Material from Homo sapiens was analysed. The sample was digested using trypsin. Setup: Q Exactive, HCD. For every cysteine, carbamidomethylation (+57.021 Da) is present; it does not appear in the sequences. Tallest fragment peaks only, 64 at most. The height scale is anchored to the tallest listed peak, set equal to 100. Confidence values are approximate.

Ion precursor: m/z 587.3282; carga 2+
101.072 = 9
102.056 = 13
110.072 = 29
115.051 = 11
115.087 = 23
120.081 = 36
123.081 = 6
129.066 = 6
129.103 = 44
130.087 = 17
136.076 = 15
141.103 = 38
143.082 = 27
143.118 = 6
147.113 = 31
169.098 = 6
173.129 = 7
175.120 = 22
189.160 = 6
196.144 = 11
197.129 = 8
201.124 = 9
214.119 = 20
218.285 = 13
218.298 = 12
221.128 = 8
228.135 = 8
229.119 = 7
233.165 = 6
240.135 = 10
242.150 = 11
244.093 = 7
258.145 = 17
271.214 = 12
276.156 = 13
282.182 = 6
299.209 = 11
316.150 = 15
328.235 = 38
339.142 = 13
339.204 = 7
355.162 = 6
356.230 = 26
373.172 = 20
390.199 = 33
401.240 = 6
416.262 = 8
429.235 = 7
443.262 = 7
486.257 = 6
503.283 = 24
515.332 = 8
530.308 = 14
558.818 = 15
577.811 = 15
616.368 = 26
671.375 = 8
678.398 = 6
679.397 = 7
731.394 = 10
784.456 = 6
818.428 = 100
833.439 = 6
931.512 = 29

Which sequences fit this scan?
K[+114.0429]LSDILNEK (firm, 99%)

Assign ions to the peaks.
| m/z | ion |
|---|---|
| 818.428 | y7 |
| 129.103 | y1-H2O |
| 328.235 | a2 |
| 390.199 | y3 |
| 147.113 | y1 |
| 931.512 | y8 |
| 616.368 | y5 |
| 356.230 | b2 |
| 503.283 | y4 |
| 373.172 | y3-NH3 |
| 258.145 | y2-H2O |
| 130.087 | y1-NH3 |
| 316.150 | LSD internal |
| 276.156 | y2 |
| 102.056 | immonium E |
| 731.394 | y6 |
| 201.124 | LS internal |
| 671.375 | b5 |
| 228.135 | LN internal |
| 443.262 | b3 |
| 339.204 | b2-NH3 |
| 244.093 | NE internal |
| 429.235 | LSDI internal |
| 173.129 | LS-CO internal |
| 229.119 | DI internal |
| 784.456 | b6 |
| 486.257 | y4-NH3 |

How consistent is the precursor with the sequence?
Computed m/z 587.3273, giving +1.5 ppm error.

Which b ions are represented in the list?
b2, b3, b5 and b6.

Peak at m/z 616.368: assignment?
It is y5 at m/z 616.368: the last 5 residues (ILNEK), charge 1+.